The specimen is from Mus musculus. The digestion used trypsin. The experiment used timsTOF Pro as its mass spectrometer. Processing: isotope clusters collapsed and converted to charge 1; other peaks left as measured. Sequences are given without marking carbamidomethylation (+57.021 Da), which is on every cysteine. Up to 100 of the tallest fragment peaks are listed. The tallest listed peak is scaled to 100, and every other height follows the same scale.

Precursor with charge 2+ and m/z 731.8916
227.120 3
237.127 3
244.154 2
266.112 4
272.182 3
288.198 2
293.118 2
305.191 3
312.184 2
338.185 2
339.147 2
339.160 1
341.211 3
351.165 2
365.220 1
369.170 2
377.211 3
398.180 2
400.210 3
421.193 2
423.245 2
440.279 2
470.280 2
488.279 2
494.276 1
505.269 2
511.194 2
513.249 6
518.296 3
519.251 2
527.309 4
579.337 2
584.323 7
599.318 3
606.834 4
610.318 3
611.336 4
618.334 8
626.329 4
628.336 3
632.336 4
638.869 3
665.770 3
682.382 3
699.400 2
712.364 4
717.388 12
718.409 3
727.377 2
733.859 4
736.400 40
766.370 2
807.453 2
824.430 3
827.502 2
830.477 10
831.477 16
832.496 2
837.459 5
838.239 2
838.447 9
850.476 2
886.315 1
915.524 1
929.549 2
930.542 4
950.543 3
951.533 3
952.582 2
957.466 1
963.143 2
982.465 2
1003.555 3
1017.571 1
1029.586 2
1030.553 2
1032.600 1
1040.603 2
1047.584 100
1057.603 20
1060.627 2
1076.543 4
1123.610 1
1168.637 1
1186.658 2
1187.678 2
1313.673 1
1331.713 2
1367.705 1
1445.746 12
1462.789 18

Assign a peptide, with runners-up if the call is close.
[Acetyl]-MNKPLTPSTYIR
Probability: 95%

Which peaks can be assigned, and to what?
y9 = 1047.584 | y6 = 736.400 | b4 = 513.249 | y7 = 837.459 | b5 = 626.329 | y8 = 950.543 | b7 = 824.430 | y10-H2O(2+) = 579.337 | b6 = 727.377 | y2 = 288.198 | y9-NH3 = 1030.553 | y9-H2O = 1029.586 | b3-H2O = 398.180

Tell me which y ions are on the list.
y2, y6, y7, y8 and y9.

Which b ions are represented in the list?
b4, b5, b6 and b7.

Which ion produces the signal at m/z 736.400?
The peak at m/z 736.400 comes from y6, that is, the last 6 residues (PSTYIR), charge 1+.

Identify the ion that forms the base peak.
mz=1047.584; ion=y9; description=the last 9 residues (PLTPSTYIR), charge 1+